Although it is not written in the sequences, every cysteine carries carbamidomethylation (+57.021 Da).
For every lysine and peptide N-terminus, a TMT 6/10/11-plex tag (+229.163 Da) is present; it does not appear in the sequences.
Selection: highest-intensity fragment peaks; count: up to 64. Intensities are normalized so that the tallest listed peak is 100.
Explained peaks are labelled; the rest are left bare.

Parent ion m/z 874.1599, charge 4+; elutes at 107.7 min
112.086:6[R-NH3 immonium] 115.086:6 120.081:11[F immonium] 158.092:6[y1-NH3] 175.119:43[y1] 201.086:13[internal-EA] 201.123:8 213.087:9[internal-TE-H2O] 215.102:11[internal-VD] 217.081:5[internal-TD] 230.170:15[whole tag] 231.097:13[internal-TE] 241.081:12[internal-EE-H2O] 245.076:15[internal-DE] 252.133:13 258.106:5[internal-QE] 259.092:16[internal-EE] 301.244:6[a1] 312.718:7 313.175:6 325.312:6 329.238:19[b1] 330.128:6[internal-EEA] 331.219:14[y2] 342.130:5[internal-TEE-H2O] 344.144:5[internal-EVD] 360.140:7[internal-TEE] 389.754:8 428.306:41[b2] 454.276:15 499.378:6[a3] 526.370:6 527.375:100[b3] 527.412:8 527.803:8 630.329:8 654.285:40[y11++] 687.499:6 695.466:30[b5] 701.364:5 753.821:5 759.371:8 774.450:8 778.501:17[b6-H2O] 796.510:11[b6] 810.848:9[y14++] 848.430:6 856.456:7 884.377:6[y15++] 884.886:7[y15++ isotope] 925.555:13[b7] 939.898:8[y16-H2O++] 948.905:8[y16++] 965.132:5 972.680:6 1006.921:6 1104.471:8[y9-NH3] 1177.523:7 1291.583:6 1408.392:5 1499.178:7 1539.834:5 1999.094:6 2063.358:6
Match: VVVPATEEEAEVDEFPTDGEMSAQEEDRR
Estimated confidence: probable
Competing matches: n/a
Elemental formula: C143[13C]4H230N37[15N]O58S; Calculated monoisotopic mass: 3492.6041 Da; Precursor error: +1.8 ppm; Explained intensity: 73%; Bonds covered: 12 of 28; Protein: Pescadillo homolog (PES1, O00541); Species: Homo sapiens; Measured neutral mass: 3492.610 Da

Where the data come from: organism=Homo sapiens. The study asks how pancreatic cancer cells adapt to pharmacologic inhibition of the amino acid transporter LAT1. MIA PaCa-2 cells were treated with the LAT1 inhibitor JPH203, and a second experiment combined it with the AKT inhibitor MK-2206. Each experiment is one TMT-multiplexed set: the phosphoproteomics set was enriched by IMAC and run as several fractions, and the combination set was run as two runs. Sample details: strain: MIA PaCa-2; material: cells. The protease used was trypsin. These spectra were measured on Q Exactive.